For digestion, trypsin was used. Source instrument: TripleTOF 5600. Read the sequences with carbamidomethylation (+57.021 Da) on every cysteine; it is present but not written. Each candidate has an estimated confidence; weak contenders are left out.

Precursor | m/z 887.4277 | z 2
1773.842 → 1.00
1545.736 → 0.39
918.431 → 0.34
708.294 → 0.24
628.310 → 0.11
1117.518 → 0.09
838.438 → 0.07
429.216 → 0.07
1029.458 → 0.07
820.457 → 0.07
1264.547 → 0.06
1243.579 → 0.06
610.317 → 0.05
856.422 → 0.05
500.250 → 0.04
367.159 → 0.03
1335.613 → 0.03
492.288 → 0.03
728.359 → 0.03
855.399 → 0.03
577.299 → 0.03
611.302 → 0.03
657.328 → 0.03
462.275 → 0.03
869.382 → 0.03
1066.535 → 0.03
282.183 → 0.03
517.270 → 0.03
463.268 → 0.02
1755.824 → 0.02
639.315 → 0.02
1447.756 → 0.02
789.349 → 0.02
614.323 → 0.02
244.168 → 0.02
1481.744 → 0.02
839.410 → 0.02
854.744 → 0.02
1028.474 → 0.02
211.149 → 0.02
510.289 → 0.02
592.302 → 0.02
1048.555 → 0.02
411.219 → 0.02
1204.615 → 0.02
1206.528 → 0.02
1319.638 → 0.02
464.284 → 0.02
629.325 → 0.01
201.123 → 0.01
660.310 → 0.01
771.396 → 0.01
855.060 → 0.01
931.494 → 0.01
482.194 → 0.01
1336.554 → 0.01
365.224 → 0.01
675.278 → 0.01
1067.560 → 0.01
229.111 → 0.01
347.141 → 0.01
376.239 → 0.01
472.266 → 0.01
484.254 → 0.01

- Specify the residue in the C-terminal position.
  Lysine, written K.

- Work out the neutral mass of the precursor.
  M = (m/z − 1.00728) × 2 = 1772.841 Da.

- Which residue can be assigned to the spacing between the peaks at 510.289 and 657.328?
  The observed gap, 147.039, agrees with the residue mass of methionine (M) with oxidation, 147.035.

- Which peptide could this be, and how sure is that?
  1. EVPLAM[+15.9949]AQPIPEGT[+79.9663]PK (99%)

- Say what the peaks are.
  244.168 → y_2
482.194 → y_4
708.294 → y_6
918.431 → y_8
1117.518 → y_10
1264.547 → y_11
1335.613 → y_12
1545.736 → y_14
510.289 → b_5
657.328 → b_6
728.359 → b_7
856.422 → b_8
610.317 → y_6-H3PO4
820.457 → y_8-H3PO4
1028.474 → y_9-H2O
1029.458 → y_9-NH3
1447.756 → y_14-H3PO4
1481.744 → y_14-CH4SO
492.288 → b_5-H2O
639.315 → b_6-H2O
839.410 → b_8-NH3
1048.555 → b_10-H2O
201.123 → a_2
838.438 → precursor-H3PO4²⁺
1773.842 → precursor
282.183 → internal PLA
429.216 → internal PLAM[+15.9949]
500.250 → internal PLAM[+15.9949]A
628.310 → internal PLAM[+15.9949]AQ
675.278 → internal PIPEGT[+79.9663]

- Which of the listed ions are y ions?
  y2, y4, y6, y8, y10, y11, y12 and y14.